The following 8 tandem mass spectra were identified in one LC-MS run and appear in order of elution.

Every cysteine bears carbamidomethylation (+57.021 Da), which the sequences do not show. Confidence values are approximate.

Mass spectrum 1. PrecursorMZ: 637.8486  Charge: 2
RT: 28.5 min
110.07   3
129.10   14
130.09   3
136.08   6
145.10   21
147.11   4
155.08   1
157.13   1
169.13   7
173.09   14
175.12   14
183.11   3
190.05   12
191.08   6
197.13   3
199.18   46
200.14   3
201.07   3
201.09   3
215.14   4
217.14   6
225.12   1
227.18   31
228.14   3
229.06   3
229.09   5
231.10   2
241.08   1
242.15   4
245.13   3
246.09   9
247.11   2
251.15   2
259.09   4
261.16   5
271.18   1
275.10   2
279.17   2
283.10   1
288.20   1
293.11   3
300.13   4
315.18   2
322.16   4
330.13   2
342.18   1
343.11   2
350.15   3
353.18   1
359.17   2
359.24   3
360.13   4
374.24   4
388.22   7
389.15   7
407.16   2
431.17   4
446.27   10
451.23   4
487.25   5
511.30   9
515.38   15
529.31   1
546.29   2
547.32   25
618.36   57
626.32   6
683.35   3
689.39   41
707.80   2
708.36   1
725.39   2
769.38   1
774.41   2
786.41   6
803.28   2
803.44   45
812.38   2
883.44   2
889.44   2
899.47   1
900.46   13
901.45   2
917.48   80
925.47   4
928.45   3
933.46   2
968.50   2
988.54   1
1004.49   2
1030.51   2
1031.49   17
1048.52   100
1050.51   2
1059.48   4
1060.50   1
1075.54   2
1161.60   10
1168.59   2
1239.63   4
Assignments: y1 = 175.12 | y2 = 288.20 | y3 = 359.24 | y4 = 446.27 | y5 = 547.32 | y6 = 618.36 | y7 = 689.39 | y8 = 803.44 | y9 = 917.48 | y10 = 1048.52 | y11 = 1161.60 | b2 = 227.18 | y2-NH3 = 271.18 | y5-H2O = 529.31 | y8-NH3 = 786.41 | y9-H2O = 899.47 | y9-NH3 = 900.46 | y10-H2O = 1030.51 | y10-NH3 = 1031.49 | a2 = 199.18 | internal-AT-CO = 145.10 | internal-AT-H2O = 155.08 | internal-AT = 173.09 | internal-LM-CO = 217.14 | internal-NN = 229.09 | internal-LM = 245.13 | internal-MN = 246.09 | internal-NNA = 300.13 | internal-LMN = 359.17 | internal-MNN = 360.13 | internal-MNNA = 431.17
Possible identities:
- ILMNNAATSALR: near certain
Error: +1.1 ppm | Order taken from the database: none

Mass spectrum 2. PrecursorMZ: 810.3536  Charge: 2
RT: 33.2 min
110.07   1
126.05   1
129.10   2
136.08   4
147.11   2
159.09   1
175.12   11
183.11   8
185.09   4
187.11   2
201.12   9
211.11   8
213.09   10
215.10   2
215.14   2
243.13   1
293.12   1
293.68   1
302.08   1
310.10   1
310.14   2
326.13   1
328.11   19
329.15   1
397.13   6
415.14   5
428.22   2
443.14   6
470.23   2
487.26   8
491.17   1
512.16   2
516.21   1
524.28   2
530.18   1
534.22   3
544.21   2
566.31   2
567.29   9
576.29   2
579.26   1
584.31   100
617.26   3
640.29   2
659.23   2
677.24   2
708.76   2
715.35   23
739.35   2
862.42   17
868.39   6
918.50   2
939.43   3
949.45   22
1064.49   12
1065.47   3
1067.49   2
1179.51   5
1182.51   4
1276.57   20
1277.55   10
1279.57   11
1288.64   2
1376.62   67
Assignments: y1 = 175.12 | y4 = 487.26 | y5 = 584.31 | y6 = 715.35 | y7 = 862.42 | y8 = 949.45 | y9 = 1064.49 | y10 = 1179.51 | y11 = 1276.57 | y4-NH3 = 470.23 | y5-H2O = 566.31 | y5-NH3 = 567.29 | b2-H2O = 211.11 | b3-H2O = 326.13 | a2 = 201.12 | internal-PS = 185.09 | internal-VD-CO = 187.11 | internal-DP = 213.09 | internal-VD = 215.10 | internal-DPD = 328.11 | internal-PDDS = 415.14 | internal-DPDD = 443.14
Possible identities:
- EVDPDDSFMPPSQR: near certain
Error: -0.4 ppm | Order taken from the database: E1-D3, P11-Q13

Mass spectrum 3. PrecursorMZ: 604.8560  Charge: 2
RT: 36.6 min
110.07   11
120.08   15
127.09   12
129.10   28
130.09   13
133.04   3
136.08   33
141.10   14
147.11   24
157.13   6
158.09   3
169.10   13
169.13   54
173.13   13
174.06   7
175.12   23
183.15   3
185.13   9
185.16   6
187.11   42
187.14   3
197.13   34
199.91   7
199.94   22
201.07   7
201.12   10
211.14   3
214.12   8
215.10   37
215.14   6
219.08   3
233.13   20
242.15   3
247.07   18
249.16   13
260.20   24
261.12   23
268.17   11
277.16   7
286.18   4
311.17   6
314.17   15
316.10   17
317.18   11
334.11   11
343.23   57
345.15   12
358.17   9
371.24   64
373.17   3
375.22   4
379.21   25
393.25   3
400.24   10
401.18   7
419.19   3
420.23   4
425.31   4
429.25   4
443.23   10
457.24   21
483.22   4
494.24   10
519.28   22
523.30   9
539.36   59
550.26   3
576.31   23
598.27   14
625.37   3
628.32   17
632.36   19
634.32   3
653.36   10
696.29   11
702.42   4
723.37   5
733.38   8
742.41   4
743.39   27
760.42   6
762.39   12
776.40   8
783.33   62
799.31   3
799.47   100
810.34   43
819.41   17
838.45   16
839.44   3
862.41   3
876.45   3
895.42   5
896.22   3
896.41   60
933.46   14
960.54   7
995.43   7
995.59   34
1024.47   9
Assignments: y1 = 147.11 | y3 = 343.23 | y5 = 539.36 | y6 = 702.42 | y7 = 799.47 | y7^2 = 400.24 | y9 = 995.59 | b2 = 214.12 | b3 = 311.17 | y1-H2O = 129.10 | y1-NH3 = 130.09 | internal-PYP = 358.17 | internal-VPVP = 393.25 | internal-PVPY = 457.24 | internal-PVPYPV = 653.36 | immonium Y = 136.08
Possible identities:
- NVPVPYPVPVK: near certain
Error: +0.8 ppm | Order taken from the database: N1-V2, P7-V8, P9-V10
Probable second peptide in the scan: MDSIQIGSDLK, charge 2, m/z 603.81; its peaks: b2 = 247.07 | y2 = 260.20 | b3 = 334.11 | y3 = 375.22 | y5 = 519.28 | y6 = 632.36 | y7 = 760.42 | y9 = 960.54

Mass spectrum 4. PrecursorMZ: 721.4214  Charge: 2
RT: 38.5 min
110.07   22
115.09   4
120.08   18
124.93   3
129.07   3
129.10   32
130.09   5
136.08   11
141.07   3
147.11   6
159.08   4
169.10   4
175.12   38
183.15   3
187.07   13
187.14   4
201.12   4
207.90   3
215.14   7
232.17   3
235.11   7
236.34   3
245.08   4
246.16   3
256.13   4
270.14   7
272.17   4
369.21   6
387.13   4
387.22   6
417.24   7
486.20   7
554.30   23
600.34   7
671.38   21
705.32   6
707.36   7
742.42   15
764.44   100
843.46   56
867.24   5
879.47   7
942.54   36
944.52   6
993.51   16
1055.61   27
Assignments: y1 = 175.12 | y2 = 246.16 | y6 = 600.34 | y7 = 671.38 | y8 = 742.42 | y9 = 843.46 | y10 = 942.54 | y11 = 1055.61 | b2 = 201.12 | b4 = 387.22 | b3-H2O = 270.14 | b4-H2O = 369.21 | internal-ASP = 256.13
Possible identities:
- LSSVLVTAAASPVAR: near certain
Error: -1.2 ppm | Order taken from the database: L1-S2, S3-V4, A10-V13
Probable second peptide in the scan: ADDFNDPIHLER, charge 2, m/z 721.34; its peaks: b2 = 187.07 | y3 = 417.24 | y4 = 554.30 | y6 = 764.44 | y7 = 879.47 | y8 = 993.51

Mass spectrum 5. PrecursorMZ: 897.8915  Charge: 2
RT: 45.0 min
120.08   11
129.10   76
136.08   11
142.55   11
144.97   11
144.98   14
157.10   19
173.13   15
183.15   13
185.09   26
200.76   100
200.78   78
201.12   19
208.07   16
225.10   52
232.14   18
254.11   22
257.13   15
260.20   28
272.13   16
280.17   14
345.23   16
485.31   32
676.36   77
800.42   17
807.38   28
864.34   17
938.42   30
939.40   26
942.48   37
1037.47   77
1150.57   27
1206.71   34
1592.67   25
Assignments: y2 = 260.20 | y7 = 807.38 | y8 = 938.42 | y9 = 1037.47 | y10 = 1150.57 | y1-H2O = 129.10
Possible identities:
- DNDGDQIVMSSEDELK: very likely
Error: +3.3 ppm | Order taken from the database: D1-Q6, S10-E14, L15-K16

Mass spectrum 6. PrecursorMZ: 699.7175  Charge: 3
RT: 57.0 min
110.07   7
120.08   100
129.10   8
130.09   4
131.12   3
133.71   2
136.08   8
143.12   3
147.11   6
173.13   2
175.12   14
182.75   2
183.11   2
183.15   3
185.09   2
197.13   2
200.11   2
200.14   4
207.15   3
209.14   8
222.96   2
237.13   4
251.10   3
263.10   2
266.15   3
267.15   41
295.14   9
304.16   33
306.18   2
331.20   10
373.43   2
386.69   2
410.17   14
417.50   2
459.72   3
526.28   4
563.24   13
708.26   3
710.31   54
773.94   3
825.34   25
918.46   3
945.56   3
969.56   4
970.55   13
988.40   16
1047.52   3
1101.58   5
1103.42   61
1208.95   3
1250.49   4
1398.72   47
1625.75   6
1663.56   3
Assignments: y1 = 147.11 | y3 = 331.20 | y9 = 969.56 | b2 = 237.13 | b8 = 918.46 | b8^2 = 459.72 | y1-H2O = 129.10 | y1-NH3 = 130.09 | b7-H2O^2 = 386.69 | a2 = 209.14 | immonium H = 110.07
Possible identities:
- HVIDSHTQPIPSVLEIPSK: very likely
Error: +1.9 ppm | Order taken from the database: H1-V2, I3-Q8, P9-I10, P11-I16, P17-S18
Probable second peptide in the scan: FFDYDFGSDER, charge 2, m/z 699.29; its peaks: y1 = 175.12 | b2 = 295.14 | y2 = 304.16 | b3 = 410.17 | y5 = 563.24 | y6 = 710.31 | y7 = 825.34 | y8 = 988.40 | y9 = 1103.42 | y10 = 1250.49

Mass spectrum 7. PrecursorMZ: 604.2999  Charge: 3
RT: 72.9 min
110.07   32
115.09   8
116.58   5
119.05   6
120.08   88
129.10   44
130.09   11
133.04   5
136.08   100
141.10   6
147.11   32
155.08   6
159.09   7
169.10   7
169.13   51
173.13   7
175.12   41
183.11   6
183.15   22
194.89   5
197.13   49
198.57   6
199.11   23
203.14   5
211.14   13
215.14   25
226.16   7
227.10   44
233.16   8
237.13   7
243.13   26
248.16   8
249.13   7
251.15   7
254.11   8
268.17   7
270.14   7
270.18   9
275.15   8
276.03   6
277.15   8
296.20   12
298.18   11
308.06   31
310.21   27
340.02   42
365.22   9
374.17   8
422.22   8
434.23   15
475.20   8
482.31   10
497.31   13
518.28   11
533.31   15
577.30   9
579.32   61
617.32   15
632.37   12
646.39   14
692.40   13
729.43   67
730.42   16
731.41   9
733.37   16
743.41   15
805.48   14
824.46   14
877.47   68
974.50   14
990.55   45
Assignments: y1 = 147.11 | y2 = 248.16 | y4 = 533.31 | y5 = 632.37 | y6 = 729.43 | y6^2 = 365.22 | b4 = 475.20 | y1-H2O = 129.10 | y1-NH3 = 130.09 | a1 = 133.04 | internal-PVV = 296.20 | internal-PEF = 374.17 | immonium F = 120.08 | immonium Y = 136.08 | immonium W = 159.09
Possible identities:
- CSVQYAPEFPVVWTK: very likely
Error: +1.0 ppm | Order taken from the database: C1-Q4, Y5-F9, V12-W13

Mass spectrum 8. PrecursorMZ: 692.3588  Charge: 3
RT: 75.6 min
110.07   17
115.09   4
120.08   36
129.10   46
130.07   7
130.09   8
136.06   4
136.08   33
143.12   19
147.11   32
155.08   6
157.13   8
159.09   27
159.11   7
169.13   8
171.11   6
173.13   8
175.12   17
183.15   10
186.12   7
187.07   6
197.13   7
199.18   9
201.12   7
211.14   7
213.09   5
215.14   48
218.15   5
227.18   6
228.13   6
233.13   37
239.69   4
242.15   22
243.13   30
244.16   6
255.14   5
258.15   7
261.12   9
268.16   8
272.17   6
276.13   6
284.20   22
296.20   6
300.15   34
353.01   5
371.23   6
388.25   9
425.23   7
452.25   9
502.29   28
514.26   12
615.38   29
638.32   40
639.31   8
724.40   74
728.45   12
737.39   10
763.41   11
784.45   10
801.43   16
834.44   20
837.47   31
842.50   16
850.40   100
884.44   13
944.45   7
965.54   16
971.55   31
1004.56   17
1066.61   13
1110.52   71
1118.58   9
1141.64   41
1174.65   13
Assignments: y1 = 147.11 | y2 = 218.15 | y4 = 452.25 | y5 = 638.32 | y7 = 850.40 | y9 = 1110.52 | b6 = 514.26 | b8 = 724.40 | b9 = 837.47 | b10 = 965.54 | y1-H2O = 129.10 | y1-NH3 = 130.09 | y2-NH3 = 201.12 | b2-NH3 = 211.14 | b3-NH3 = 268.16 | immonium F = 120.08 | immonium Y = 136.08 | immonium W = 159.09
Possible identities:
- KVGDGGPLLQPYPDWSFAK: near certain
Error: +1.1 ppm | Order taken from the database: K1-G6, P7-L8, P11-Y12, P13-D14, S16-F17

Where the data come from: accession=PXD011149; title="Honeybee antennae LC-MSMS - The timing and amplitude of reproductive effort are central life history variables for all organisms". Biological source: Apis mellifera. The proteins were cleaved with trypsin. The measurements were made on Q Exactive.